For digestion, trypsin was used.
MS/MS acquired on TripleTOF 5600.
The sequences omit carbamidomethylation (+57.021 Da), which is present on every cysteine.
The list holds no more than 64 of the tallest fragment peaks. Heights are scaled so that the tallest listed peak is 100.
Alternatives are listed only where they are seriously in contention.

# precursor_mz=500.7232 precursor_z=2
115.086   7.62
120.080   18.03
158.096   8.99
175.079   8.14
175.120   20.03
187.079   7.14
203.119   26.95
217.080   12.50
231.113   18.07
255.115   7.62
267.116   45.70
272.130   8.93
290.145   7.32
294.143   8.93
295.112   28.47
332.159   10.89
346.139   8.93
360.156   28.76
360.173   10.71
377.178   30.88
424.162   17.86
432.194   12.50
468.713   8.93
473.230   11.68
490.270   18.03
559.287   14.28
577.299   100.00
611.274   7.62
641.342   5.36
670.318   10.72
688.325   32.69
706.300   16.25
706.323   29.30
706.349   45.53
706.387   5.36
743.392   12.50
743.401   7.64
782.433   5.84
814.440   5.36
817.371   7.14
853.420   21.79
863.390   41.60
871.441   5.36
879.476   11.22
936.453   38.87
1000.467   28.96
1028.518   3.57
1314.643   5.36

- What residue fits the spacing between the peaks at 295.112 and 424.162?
  The step is 129.050; glutamate (E) has residue mass 129.043 and matches it.

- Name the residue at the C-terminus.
  Arginine, i.e. R.

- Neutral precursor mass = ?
  999.432 Da, i.e. (m/z − 1.00728) × 2.

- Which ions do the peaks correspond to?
  577.299 = y5+; 267.116 = a2+; 706.349 = y6+; 688.325 = y6-H2O+; 377.178 = y3+; 360.156 = y3-NH3+; 295.112 = b2+; 853.420 = y7+; 175.120 = y1+; 231.113 = b2-CH4SO+; 120.080 = immonium F; 490.270 = y4+; 424.162 = b3+; 559.287 = y5-H2O+; 473.230 = y4-NH3+; 158.096 = y1-NH3+; 272.130 = y2-H2O+; 290.145 = y2+

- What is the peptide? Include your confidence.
  1) M(ox)FESLSDR | 0.99

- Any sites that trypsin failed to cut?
  Zero missed sites.

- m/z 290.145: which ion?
  m/z 290.145 is y2+: the last 2 residues (DR), charge 1+.

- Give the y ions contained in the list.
  y1, y2, y3, y4, y5, y6 and y7.

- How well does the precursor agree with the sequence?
  The mass error is -1.3 ppm, as the calculated m/z is 500.7238.